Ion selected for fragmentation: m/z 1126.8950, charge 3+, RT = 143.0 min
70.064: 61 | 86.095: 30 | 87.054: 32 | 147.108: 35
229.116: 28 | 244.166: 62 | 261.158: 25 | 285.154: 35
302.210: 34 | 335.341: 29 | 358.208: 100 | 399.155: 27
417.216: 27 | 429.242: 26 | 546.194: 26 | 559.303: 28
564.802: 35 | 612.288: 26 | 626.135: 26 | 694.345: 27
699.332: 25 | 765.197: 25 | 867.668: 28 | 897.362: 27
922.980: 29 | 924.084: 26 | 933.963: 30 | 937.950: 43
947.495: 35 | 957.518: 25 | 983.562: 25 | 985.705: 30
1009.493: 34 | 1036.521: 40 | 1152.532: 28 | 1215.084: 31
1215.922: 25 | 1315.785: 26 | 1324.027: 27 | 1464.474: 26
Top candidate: unassigned
Neutral mass: 3377.663 Da

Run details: In terms of species, the sample is from Morus alba. Experimental condition: material: suspension culture cells; extract: total protein, phenol extraction, tryptic digest. Protein digestion was performed with trypsin. MS2 spectra: CID, acquired on 6550 iFunnel Q-TOF LC/MS.